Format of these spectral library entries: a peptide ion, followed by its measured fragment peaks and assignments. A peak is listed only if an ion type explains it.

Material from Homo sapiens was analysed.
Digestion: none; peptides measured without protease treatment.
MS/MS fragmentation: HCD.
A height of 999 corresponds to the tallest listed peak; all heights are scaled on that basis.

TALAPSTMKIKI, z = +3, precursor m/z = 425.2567
104.053 52 imm M
132.102 59 y(1)+
141.102 96 int. AP-CO
145.097 999 a(2)+
157.098 150 int. PS-CO
157.134 390 int. AL-CO
169.098 65 int. AP
173.092 366 b(2)+
185.092 114 int. PS
185.129 275 int. AL
242.188 62 y(2)-H2O+
256.166 48 int. ALA
260.143 159 int. MK
260.197 221 y(2)+
268.130 98 int. PST-H2O
286.141 132 int. PST
286.177 54 b(3)+
361.192 57 int. TMK
370.283 51 int. KIK
410.756 52 y(7)++
417.179 109 int. PSTM
448.226 58 int. STMK
459.279 224 y(8)++
474.277 61 int. TMKI
501.379 90 y(4)+
545.274 204 int. PSTMK
733.470 107 y(6)+
820.499 248 y(7)+
917.552 130 y(8)+
Confidence: firm, 99%

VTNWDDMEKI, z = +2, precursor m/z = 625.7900
102.055 156 imm E
104.053 220 imm M
159.092 565 imm W
173.128 999 a(2)+
183.113 315 b(2)-H2O+
201.123 464 b(2)+
260.197 816 y(2)+
297.157 147 b(3)-H2O+
362.104 155 int. DDM
389.241 155 y(3)+
417.138 335 int. WDD
491.147 157 int. DDME
520.284 160 y(4)+
531.187 334 int. NWDD
635.310 144 y(5)+
750.332 315 y(6)+
936.413 238 y(7)+
1050.472 168 y(8)+
1151.505 188 y(9)+
Confidence: firm, 99%